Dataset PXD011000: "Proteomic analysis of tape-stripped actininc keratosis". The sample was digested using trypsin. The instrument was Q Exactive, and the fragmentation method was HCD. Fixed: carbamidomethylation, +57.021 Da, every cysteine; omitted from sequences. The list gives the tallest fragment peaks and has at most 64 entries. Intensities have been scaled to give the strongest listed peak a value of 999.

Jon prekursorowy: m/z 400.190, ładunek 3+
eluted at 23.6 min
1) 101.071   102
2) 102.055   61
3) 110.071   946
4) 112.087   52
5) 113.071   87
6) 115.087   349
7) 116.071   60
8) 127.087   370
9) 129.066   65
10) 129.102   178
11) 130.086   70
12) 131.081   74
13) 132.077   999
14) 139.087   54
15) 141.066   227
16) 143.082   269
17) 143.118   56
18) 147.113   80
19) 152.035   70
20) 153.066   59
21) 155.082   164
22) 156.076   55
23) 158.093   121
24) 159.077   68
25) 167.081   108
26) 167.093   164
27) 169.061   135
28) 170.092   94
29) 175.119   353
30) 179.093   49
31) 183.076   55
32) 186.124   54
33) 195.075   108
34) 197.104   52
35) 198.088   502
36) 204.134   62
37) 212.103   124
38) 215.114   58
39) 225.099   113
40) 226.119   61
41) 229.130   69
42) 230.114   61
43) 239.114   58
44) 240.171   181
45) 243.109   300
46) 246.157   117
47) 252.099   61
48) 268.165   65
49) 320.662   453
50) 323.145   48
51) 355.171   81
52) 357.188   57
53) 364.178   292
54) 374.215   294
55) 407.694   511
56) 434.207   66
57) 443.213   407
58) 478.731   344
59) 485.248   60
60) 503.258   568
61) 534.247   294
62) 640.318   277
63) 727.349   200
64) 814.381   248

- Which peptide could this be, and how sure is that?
  GGQAASSHEQAR, secure, 99%

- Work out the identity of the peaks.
  - immonium H, 110.071
- y4, 503.258
- y7++, 407.694
- y5++, 320.662
- y8++, 443.213
- y1, 175.119
- int. AA-CO, 115.087
- y9++, 478.731
- b3, 243.109
- y3, 374.215
- y10-NH3++, 534.247
- y6++, 364.178
- y5, 640.318
- int. AA, 143.082
- y7, 814.381
- int. AS-H2O, 141.066
- y6, 727.349
- int. AAS-H2O, 212.103
- y1-NH3, 158.093
- y2, 246.157
- b3-H2O, 225.099
- immonium Q, 101.071
- y6-H2O++, 355.171
- int. AS-CO, 131.081
- y2-NH3, 229.130
- int. AS, 159.077
- y8-H2O++, 434.207
- immonium E, 102.055
- int. AAS, 230.114
- y4-H2O, 485.248
- a3, 215.114
- y3-NH3, 357.188
- immonium R-NH3, 112.087

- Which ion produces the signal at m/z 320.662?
  m/z 320.662, ion y5++, the last 5 residues (HEQAR), charge 2+.

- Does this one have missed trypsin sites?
  The peptide contains none.

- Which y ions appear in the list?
  y1, y2, y3, y4, y5, y6, y7, y8 and y9.

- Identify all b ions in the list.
  b3.